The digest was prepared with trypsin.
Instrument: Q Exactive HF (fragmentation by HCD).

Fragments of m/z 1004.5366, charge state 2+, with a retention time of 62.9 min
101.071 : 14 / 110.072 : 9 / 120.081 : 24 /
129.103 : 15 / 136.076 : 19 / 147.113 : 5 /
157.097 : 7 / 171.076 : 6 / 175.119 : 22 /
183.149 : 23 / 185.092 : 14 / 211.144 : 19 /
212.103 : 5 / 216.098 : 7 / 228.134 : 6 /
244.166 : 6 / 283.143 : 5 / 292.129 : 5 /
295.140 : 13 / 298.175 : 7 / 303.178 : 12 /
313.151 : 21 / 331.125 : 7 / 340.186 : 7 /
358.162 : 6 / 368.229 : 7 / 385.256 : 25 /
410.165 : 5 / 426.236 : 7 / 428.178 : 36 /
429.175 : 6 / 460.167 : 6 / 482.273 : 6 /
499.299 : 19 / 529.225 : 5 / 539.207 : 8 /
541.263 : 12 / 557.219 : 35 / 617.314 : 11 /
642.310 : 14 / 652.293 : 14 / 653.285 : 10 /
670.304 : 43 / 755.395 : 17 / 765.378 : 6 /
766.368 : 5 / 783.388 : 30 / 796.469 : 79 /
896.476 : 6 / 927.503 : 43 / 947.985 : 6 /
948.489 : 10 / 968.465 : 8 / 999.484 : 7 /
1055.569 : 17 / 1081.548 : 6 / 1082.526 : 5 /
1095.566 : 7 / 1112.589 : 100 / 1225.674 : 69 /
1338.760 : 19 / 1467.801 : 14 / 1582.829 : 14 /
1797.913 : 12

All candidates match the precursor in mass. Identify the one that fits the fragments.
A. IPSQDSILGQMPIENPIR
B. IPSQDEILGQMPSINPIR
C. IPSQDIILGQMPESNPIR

The peptide is IPSQDEILGQMPSINPIR (B).

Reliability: high
Interpreted peaks:
- y1, 175.119
- y3, 385.256
- y4, 499.299
- y7, 796.469
- y8, 927.503
- y9, 1055.569
- y10, 1112.589
- y11, 1225.674
- y12, 1338.760
- y13, 1467.801
- y14, 1582.829
- y16, 1797.913
- y17^2, 947.985
- b2, 211.144
- b3, 298.175
- b4, 426.236
- b5, 541.263
- b6, 670.304
- b7, 783.388
- b8, 896.476
- b10, 1081.548
- y3-17, 368.229
- y4-17, 482.273
- y10-17, 1095.566
- b6-18, 652.293
- b6-17, 653.285
- b7-18, 765.378
- b7-17, 766.368
- a2, 183.149
- a6, 642.310
- a7, 755.395
- int PS-28, 157.097
- int PS, 185.092
- int NP, 212.103
- int SQ, 216.098
- int IN, 228.134
- int PSQ-18, 295.140
- int PSQ, 313.151
- int SQD, 331.125
- int DEI, 358.162
- int PSQD, 428.178
- int SQDE, 460.167
- int PSQDE, 557.219
- imm(Q), 101.071
- y17^2 13C, 948.489